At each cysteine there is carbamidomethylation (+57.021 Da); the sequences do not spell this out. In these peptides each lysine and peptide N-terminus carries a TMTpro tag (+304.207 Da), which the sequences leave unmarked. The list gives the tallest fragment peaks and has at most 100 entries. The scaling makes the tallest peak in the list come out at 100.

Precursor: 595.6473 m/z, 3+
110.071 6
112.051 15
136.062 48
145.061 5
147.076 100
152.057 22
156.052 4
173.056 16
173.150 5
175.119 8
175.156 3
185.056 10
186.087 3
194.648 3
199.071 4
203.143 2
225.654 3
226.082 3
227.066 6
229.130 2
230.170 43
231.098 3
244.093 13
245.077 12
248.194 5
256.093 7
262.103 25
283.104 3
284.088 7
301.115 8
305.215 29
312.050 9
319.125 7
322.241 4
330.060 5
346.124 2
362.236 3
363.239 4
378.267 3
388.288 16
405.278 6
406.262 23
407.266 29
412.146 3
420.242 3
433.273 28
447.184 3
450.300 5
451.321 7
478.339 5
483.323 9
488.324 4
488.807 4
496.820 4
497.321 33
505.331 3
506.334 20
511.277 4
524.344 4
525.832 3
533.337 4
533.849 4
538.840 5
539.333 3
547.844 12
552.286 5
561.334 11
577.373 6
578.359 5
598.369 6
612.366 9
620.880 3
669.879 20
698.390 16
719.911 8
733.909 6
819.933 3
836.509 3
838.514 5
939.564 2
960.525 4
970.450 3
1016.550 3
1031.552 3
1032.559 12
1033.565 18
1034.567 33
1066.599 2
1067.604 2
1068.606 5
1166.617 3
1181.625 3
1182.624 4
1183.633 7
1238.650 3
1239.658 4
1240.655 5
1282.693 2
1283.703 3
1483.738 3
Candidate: QQKTEN[Deamidated]GAGDQ
Probability correct: 0.99
Mods: deamidation on N6
Molecular formula: C61[13C]14H123N17[15N]4O28
Theoretical neutral mass: 1783.9198 Da
Precursor mass error: +0.2 ppm
Intensity explained: 39%
Cleavages seen: 10 of 10
Protein match: Lupus La protein (SSB, P05455)
Residues the ladder does not order: none
Peak labels: 147.08 is y1+; 186.09 is int. GAG; 244.09 is y2-H2O+; 245.08 is y2-NH3+; 262.10 is y2+; 301.12 is y3-H2O+; 305.22 is cleaved tag; 319.13 is y3+; 346.12 is int. TEN[Deamidated]; 405.28 is a1+; 433.27 is b1+; 447.18 is y5+; 488.81 is b3-NH3++; 497.32 is b3++; 533.34 is a2+; 538.84 is b4-H2O++; 539.33 is b4-NH3++; 547.84 is b4++; 561.33 is b2+; 612.37 is b5++; 669.88 is b6++; 698.39 is b7++; 733.91 is b8++; 819.93 is b10++

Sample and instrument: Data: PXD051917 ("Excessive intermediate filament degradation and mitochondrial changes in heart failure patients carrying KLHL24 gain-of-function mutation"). Taxonomy: Homo sapiens. Proteins were proteolysed with trypsin. Tandem mass spectra were obtained on Orbitrap Exploris 480 by means of HCD fragmentation.